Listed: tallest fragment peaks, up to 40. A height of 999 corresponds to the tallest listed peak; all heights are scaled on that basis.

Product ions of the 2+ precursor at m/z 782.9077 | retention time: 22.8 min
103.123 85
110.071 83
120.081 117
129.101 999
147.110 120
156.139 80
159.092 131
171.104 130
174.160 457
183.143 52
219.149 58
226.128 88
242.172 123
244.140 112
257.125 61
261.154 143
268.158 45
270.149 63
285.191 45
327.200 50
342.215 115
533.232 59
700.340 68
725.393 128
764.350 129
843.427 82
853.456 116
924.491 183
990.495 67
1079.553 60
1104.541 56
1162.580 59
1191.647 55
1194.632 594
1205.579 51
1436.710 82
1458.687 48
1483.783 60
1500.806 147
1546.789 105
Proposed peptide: KPIM[+15.9949]DEIFNTVNK [high, 90%]
Modified residues: oxidation on M4
Molecular formula: C69H113N17O22S
Theoretical neutral mass: 1563.7967 Da
Precursor error: +2.7 ppm
Ions assigned:
103.123 85 ?
110.071 83 ?
120.081 117 immonium F
129.101 999 y1-H2O
147.110 120 ?
156.139 80 ?
159.092 131 ?
171.104 130 ?
174.160 457 ?
183.143 52 ?
219.149 58 ?
226.128 88 ?
242.172 123 ?
244.140 112 ?
257.125 61 ?
261.154 143 y2
268.158 45 ?
270.149 63 ?
285.191 45 ?
327.200 50 ?
342.215 115 y3-H2O
533.232 59 ?
700.340 68 ?
725.393 128 ?
764.350 129 ?
843.427 82 b7
853.456 116 ?
924.491 183 ?
990.495 67 b8
1079.553 60 y9
1104.541 56 b9
1162.580 59 ?
1191.647 55 ?
1194.632 594 ?
1205.579 51 b10
1436.710 82 y12
1458.687 48 ?
1483.783 60 ?
1500.806 147 ?
1546.789 105 ?

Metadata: Digest: trypsin.